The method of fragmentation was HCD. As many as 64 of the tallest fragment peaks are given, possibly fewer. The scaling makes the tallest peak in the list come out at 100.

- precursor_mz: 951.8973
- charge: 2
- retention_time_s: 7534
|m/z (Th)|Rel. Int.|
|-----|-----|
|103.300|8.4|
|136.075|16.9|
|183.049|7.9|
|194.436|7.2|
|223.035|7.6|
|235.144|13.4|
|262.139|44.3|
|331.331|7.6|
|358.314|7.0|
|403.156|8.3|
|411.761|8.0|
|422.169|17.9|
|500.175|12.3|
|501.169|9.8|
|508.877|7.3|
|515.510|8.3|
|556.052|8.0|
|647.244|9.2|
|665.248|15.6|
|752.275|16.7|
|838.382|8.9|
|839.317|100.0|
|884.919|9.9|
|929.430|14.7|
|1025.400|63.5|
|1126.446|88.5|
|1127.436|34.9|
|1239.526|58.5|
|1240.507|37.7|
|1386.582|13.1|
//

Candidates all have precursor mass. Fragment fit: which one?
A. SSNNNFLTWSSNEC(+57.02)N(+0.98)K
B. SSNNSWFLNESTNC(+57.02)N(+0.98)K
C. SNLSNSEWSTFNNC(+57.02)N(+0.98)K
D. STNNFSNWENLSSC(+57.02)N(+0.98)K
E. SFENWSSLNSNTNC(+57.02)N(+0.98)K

Choose A, SSNNNFLTWSSNEC(+57.02)N(+0.98)K. Ion matches (b and y): 10 for A, 3 for B, 2 for C, 2 for D and 3 for E.

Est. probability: 0.98
Annotated peaks: 262.139 y2, 403.156 b4, 422.169 y3, 500.175 b5-NH3, 647.244 b6-NH3, 665.248 y5, 752.275 y6, 839.317 y7, 1025.400 y8, 1126.446 y9, 1239.526 y10, 1386.582 y11